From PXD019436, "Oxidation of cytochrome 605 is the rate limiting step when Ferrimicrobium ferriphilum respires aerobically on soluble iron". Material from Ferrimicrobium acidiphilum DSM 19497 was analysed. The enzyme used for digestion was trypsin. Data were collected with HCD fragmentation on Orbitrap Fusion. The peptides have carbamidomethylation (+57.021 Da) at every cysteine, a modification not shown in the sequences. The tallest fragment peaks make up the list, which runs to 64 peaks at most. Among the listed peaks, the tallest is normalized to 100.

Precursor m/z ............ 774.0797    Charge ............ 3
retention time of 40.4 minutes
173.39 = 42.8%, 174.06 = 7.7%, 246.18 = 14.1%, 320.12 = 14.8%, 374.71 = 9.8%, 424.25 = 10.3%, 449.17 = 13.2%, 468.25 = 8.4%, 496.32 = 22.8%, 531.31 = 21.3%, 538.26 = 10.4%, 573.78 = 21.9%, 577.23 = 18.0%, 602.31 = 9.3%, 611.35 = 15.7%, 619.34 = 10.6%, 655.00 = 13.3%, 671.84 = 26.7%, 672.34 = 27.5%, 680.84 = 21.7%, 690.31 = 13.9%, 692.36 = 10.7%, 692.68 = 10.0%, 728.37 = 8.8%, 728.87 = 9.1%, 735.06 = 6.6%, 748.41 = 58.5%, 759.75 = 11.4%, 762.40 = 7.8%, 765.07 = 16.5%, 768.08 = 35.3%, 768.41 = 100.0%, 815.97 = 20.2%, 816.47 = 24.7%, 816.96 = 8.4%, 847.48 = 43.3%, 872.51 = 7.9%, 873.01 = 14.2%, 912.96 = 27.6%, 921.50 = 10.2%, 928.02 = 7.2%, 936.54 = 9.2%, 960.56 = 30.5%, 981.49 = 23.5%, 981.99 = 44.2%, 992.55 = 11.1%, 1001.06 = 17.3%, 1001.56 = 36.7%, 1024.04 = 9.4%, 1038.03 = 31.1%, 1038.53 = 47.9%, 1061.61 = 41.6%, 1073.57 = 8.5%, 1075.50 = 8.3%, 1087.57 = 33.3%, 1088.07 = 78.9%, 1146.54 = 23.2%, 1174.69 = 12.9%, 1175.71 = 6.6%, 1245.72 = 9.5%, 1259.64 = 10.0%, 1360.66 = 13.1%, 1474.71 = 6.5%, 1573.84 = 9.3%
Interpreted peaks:
246.18  y2+
320.12  b2+
374.71  y6++
424.25  y7++
449.17  b3+
496.32  y4+
531.31  y9++
538.26  b8++
573.78  b9++
577.23  b4+
611.35  y5+
671.84  b11-H2O++
672.34  b11-H2O++ iso1
680.84  b11++
690.31  b5+
728.37  b12-H2O++
728.87  b12-NH3++
748.41  y6+
768.08  parent-H2O+++
768.41  parent-NH3+++
815.97  y14++
816.47  y14++ iso1
847.48  y7+
872.51  y15++
873.01  y15++ iso1
912.96  b15++
928.02  y16-NH3++
936.54  y16++
960.56  y8+
981.49  b16++
981.99  b16++ iso1
992.55  y17-NH3++
1001.06  y17++
1001.56  y17++ iso1
1038.03  b17++
1038.53  b17++ iso1
1061.61  y9+
1075.50  b8+
1087.57  b18++
1088.07  b18++ iso1
1146.54  b9+
1174.69  y10+
1245.72  y11+
1259.64  b10+
1360.66  b11+
Sequences that fit:
1) TW[Dioxidation]EQLKQEALTLVHDHLVK (90%)
Chemical formula: C104H166N28O32; Calculated mass: 2319.2223 Da; Matched intensity: 84%; Bonds covered: 15 of 18; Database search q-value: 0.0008; From protein: Putative ABC transporter-binding protein (FEAC_27220, A0A0D8FQH5); Protein positions: 185-203; Species: Ferrimicrobium acidiphilum; Residues whose order the peaks leave open: T1-W2, K6-E8